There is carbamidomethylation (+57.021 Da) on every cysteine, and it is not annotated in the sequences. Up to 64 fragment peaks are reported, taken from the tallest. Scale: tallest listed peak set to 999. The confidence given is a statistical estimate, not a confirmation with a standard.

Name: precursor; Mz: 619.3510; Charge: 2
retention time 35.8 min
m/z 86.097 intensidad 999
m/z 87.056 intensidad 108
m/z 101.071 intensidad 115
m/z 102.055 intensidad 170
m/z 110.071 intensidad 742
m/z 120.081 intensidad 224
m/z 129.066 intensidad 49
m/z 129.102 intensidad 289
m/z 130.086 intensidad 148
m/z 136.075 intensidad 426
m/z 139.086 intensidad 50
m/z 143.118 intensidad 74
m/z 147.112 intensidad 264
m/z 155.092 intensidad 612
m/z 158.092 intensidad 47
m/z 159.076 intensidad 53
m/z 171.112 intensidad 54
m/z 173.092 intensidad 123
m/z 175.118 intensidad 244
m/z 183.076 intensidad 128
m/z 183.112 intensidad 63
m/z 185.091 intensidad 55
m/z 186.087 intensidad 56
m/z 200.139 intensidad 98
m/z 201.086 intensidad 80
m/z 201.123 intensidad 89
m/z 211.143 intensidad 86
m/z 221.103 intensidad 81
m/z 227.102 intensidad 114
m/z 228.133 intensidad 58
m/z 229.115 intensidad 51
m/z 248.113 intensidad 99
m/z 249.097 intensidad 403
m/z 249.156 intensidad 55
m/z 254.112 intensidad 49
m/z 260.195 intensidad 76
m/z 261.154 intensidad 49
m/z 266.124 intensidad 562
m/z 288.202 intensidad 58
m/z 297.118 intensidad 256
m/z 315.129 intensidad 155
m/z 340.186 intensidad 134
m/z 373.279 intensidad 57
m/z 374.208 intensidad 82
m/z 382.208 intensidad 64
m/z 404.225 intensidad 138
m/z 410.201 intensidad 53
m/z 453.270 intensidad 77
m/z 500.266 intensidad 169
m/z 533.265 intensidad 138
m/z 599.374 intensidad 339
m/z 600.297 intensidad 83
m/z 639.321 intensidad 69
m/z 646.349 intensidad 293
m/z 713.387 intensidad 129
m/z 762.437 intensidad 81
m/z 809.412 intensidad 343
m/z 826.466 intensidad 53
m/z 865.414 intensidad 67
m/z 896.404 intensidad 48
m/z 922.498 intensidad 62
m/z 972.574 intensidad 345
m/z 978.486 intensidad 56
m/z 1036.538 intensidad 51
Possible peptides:
1) HQPLYPELIK (prob. 0.99)
Modified residues: none | Formula: C59H92N14O15 | Intensity explained: 57% | Backbone bonds with an ion: 6 of 9 | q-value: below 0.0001 | Protein match: Adenosine kinase (PHATRDRAFT_51242, B7GCE4) | Species: Phaeodactylum tricornutum | Precursor neutral mass: 1236.687 Da | Order taken from the database: H1-Q2, P3-L4, P6-E7
Ion assignments: 147.11 y1 +K, 260.20 y2 +I, 373.28 y3 +L, 599.37 y5 +PE, 762.44 y6 +Y, 972.57 y8 +PL, 266.12 b2 +HQ, 639.32 b5 +PLY, 865.41 b7 +PE, 129.10 y1-H2O, 130.09 y1-NH3, 248.11 b2-H2O, 249.10 b2-NH3, 211.14 internal PL, 227.10 internal PE, 340.19 internal PEL, 374.21 internal PLY, 453.27 internal PELI, 600.30 internal PLYPE, 713.39 internal PLYPEL, 86.10 Imm-L/I, 101.07 Imm-Q, 102.06 Imm-E, 110.07 Imm-H, 136.08 Imm-Y
Likely interfering peptide: EANLYLESAAR (2+, m/z 618.81): 175.12 y1, 201.09 b2, 315.13 b3, 404.23 y4, 533.27 y5, 646.35 y6, 809.41 y7, 922.50 y8, 1036.54 y9

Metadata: The sample analysed here came from Phaeodactylum tricornutum. Conditions of this sample: material: cells. The proteins were cleaved with trypsin. Data were collected on Q Exactive Plus.